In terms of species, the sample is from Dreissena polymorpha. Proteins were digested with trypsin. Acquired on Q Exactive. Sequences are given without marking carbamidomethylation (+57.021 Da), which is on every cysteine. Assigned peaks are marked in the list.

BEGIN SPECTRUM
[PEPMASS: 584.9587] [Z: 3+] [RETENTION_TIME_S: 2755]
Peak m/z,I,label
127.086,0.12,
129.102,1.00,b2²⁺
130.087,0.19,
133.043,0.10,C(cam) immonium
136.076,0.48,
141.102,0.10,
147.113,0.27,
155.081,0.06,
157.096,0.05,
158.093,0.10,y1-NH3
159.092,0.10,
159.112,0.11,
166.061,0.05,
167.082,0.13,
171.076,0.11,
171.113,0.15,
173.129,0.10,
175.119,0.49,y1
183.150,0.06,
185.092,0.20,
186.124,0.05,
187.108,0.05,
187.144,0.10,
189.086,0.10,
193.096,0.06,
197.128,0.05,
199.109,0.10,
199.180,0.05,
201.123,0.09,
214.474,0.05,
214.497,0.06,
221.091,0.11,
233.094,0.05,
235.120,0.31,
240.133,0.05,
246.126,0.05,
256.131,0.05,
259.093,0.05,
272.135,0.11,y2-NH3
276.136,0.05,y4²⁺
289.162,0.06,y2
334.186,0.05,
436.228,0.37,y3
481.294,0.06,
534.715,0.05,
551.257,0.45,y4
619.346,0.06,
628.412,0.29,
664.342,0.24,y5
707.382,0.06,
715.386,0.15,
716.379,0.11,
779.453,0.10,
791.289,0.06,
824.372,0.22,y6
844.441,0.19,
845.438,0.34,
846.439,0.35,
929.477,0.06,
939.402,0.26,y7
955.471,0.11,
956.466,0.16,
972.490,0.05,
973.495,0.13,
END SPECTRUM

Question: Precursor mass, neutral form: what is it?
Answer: Result 1751.854 Da; calc: (m/z − 1.00728) × 3.

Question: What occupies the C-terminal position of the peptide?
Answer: It is arginine (R).

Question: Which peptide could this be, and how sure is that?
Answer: KKEEISVDCLDFNR
Conf.: 0.99

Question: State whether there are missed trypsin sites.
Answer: The enzyme failed to cut after K1 and K2, giving a count of 2.

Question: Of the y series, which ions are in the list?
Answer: y1, y2, y3, y4, y5, y6 and y7.

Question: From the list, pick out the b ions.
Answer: b2.

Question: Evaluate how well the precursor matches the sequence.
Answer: Using the theoretical m/z of 584.9577, one obtains an error of +1.7 ppm.